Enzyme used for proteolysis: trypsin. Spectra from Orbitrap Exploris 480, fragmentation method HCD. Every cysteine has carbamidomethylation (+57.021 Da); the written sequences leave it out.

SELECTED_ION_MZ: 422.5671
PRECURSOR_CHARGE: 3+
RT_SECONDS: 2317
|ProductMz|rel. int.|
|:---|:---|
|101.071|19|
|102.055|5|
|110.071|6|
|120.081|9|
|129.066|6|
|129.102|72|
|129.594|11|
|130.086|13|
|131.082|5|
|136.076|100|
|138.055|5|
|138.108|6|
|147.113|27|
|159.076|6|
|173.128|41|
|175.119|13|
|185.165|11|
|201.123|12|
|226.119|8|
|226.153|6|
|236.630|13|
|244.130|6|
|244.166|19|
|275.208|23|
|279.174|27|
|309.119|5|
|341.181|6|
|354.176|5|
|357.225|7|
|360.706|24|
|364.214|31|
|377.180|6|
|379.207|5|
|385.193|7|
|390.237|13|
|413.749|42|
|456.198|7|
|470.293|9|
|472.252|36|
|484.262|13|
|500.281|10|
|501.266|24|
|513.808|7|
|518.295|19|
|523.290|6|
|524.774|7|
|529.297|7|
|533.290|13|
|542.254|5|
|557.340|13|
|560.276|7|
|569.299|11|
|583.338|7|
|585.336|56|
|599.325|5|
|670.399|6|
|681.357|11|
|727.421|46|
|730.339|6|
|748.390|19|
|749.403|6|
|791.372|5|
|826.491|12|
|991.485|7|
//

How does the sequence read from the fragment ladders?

The precursor ion (m/z 422.5671, charge 3+) has a neutral mass of 1264.679 Da.

Beginning at water plus a proton (19.018), read the y ions from the C-terminus:
y1 147.113: +128.095 = K
y2 275.208: +128.095 = K
y3 390.237: +115.029 = D
y4 518.295: +128.058 = Q
y5 681.357: +163.062 = Y
Subtract the last y ion from the whole peptide (MH+): 584.33 = a gap that this step does not resolve

b ladder, starting at 1.007 for a proton, read from the N-terminus:
b2 201.123: +200.116 = a gap that fits L/I + S, or T + V (order open)
b3 357.225: +156.102 = R
b4 472.252: +115.027 = D
b5 585.336: +113.084 = L/I
b? 991.485: +406.149 = a gap that this step does not resolve
The gap from the last b ion to the whole peptide (MH+, less water) is 256.19, which corresponds to maybe K + K

Reading, N- to C-terminus: [200.116]RDLYQDKK (unresolved stretches are given as masses). L is written for L/I.

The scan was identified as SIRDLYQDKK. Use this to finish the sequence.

The gap of 200.116 is SI, calculated 200.116.
Total: 1264.678 Da calculated, 1264.679 Da from the precursor.

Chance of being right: 99%
Interpreted peaks: 101.07 immonium Q | 129.10 y1-H2O | 129.59 y2-NH3 2+ | 130.09 y1-NH3 | 136.08 immonium Y | 138.11 y2 2+ | 147.11 y1 | 173.13 a2 | 201.12 b2 | 236.63 b4 2+ | 244.13 internal DK | 275.21 y2 | 341.18 y5 2+ | 357.23 b3 | 390.24 y3 | 472.25 b4 | 500.28 y4-H2O | 501.27 y4-NH3 | 518.30 y4 | 524.77 y8-NH3 2+ | 533.29 y8 2+ | 557.34 a5 | 585.34 b5 | 681.36 y5 | 991.49 b8